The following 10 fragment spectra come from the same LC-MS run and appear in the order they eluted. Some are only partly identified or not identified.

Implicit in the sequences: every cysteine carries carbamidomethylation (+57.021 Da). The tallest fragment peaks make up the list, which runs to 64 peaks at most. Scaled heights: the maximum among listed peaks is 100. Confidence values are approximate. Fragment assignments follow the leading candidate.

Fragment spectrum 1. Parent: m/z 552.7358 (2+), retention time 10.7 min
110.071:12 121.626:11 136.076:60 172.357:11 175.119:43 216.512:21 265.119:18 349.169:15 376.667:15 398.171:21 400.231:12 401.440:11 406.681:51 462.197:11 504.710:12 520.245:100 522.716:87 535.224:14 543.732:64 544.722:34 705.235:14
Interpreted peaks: none
Putative peptide: unidentified

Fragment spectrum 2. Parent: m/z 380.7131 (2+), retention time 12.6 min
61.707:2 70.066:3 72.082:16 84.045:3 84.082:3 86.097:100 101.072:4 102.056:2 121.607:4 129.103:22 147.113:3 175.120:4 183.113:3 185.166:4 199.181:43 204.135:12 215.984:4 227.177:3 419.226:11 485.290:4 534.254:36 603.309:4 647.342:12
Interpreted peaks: {"Imm-Q-NH3": 84.045, "Imm-K-NH3": 84.082, "Imm-L/I": 86.097, "Imm-Q": 101.072, "y1-H2O+": 129.103, "y1+": 147.113, "a2+": 199.181, "y2+": 204.135, "b2+": 227.177, "y4+": 419.226, "y5+": 534.254, "y6+": 647.342}
Putative peptide: LLDSQGK
Posterior probability: 90%
Close rivals: n/a

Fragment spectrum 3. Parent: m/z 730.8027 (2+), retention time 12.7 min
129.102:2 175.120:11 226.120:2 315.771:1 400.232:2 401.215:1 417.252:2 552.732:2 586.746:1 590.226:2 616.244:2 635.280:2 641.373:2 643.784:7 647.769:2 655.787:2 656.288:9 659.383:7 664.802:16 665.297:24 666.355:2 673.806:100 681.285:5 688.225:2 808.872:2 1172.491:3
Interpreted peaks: none
Putative peptide: unknown

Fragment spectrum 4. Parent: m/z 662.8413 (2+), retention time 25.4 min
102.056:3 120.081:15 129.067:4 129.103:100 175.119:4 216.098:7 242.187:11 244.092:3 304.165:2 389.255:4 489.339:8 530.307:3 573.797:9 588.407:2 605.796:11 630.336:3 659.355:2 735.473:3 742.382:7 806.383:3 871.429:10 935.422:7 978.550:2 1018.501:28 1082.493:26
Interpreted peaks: none
Putative peptide: none found
Seems to contain ions of: IKFEM[+15.9949]EQNLR (2+), giving y1+ 175.119, b2+ 242.187, b3+ 389.255, y4+ 530.307, y6+ 806.383, y7+ 935.422, y8+ 1082.493

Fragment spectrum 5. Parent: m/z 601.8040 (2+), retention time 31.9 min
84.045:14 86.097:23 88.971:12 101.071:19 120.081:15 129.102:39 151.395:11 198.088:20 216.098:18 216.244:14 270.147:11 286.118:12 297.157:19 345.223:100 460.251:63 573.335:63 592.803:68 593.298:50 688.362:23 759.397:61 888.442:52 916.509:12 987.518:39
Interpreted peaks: none
Putative peptide: unknown

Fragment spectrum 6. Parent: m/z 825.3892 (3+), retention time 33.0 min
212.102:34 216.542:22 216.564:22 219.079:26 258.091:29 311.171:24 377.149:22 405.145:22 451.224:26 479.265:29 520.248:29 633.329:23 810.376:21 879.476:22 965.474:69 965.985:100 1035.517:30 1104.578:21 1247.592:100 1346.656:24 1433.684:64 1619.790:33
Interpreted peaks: none
Putative peptide: unknown

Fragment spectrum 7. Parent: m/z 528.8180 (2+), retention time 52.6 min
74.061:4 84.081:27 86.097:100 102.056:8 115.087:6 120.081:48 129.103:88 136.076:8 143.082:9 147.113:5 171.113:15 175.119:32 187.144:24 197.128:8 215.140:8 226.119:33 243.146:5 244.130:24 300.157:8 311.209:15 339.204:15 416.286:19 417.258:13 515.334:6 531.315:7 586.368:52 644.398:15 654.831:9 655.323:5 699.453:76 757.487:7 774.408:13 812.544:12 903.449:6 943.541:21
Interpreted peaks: {"Imm-K-NH3": 84.081, "Imm-L/I": 86.097, "Imm-E": 102.056, "y1-H2O+": 129.103, "y1+": 147.113, "b2+": 171.113, "b3+": 300.157, "y4+": 416.286, "y5+": 531.315, "y6+": 644.398, "y7+": 757.487, "y9+": 943.541}
Putative peptide: IGEILDLGVK
Posterior probability: 98%
Close rivals: n/a

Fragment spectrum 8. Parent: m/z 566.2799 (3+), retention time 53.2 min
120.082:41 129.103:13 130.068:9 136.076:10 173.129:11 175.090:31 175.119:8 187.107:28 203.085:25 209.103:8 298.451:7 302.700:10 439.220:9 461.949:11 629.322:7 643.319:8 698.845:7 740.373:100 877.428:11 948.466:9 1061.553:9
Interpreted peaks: none
Putative peptide: no confident match
Seems to contain ions of: MAVGFMLAHPYGFTR (3+), giving y1+ 175.119, b2+ 203.085, y5+ 643.319, y6+ 740.373, y7+ 877.428, y8+ 948.466, y9+ 1061.553

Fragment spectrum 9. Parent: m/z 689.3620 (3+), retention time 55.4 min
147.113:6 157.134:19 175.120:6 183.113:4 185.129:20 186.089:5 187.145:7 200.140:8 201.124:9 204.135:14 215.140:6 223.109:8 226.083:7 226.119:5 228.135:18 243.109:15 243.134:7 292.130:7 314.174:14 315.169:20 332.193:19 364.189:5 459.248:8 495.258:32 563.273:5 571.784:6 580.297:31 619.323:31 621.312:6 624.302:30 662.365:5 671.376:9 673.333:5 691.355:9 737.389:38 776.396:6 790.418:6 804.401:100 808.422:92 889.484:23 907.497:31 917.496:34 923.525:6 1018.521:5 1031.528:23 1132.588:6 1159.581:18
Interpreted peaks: none
Putative peptide: no reliable match

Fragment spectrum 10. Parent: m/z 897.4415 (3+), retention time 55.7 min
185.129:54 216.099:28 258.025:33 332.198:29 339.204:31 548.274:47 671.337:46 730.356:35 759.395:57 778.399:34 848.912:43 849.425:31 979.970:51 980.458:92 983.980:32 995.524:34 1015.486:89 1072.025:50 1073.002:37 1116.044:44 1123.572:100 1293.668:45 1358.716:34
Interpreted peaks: {"b2+": 185.129, "b3+": 332.198, "b5+": 548.274, "y7+": 759.395, "y16++": 848.912, "y18++": 979.970, "y9+": 995.524, "y19++": 1015.486, "y20++": 1072.025, "y10+": 1123.572, "y12+": 1293.668}
Putative peptide: ALFTDLAFDAANM[+15.9949]AVQVHGGHGYIR
Posterior probability: 90%
Close rivals: n/a

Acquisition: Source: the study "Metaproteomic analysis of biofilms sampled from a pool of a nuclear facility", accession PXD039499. Conditions of this sample: organism: biofilm bacterial community (Sphingomonas, Caulobacter, Acidovorax); material: biofilm scraped from pool wall; setting: storage pool for radioactive materials in a nuclear facility. Enzymatic digestion was performed using trypsin. Measurements were performed with Q Exactive HF as the instrument.